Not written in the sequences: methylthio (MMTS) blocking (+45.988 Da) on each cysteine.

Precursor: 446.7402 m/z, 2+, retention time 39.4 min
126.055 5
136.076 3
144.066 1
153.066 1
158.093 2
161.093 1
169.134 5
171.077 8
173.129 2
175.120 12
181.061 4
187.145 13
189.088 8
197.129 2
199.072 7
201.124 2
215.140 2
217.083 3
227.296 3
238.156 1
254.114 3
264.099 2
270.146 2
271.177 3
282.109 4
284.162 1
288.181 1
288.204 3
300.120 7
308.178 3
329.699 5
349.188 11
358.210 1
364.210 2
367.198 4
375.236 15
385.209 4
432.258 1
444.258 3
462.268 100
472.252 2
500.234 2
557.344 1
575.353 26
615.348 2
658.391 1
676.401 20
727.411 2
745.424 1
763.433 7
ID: ESTISSLR, probability 99%
Formula: C36H65N11O15
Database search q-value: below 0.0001
From protein: Coatomer subunit epsilon-1 (At1g30630, Q9SA78)
Taxon: Arabidopsis thaliana
Identified fragments:
126.055 5 ?
136.076 3 ?
144.066 1 ?
153.066 1 ?
158.093 2 y1-NH3
161.093 1 ?
169.134 5 ?
171.077 8 ?
173.129 2 int IS-CO
175.120 12 y1
181.061 4 ?
187.145 13 int TI-CO
189.088 8 a2
197.129 2 int TI-H2O
199.072 7 b2-H2O
201.124 2 int IS
215.140 2 int TI
217.083 3 b2
227.296 3 ?
238.156 1 ?
254.114 3 ?
264.099 2 ?
270.146 2 ?
271.177 3 y2-NH3
282.109 4 ?
284.162 1 ?
288.181 1 y5 2+
288.204 3 y2
300.120 7 b3-H2O
308.178 3 ?
329.699 5 y6-H2O 2+
349.188 11 ?
358.210 1 y3-NH3
364.210 2 ?
367.198 4 ?
375.236 15 y3
385.209 4 ?
432.258 1 ?
444.258 3 y4-H2O
462.268 100 y4
472.252 2 ?
500.234 2 b5-H2O
557.344 1 y5-H2O
575.353 26 y5
615.348 2 ?
658.391 1 y6-H2O
676.401 20 y6
727.411 2 ?
745.424 1 y7-H2O
763.433 7 y7

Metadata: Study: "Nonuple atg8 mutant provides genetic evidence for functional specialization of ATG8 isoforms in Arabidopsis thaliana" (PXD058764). The sample material stems from Arabidopsis thaliana. The sample: strain: Col-0; material: seedlings, 7-day-old; extract: streptavidin pull-down of biotinylated proteins, on-bead trypsin digest. Proteins were subjected to digestion with trypsin. Fragmentation: HCD; instrument: Orbitrap Exploris 480.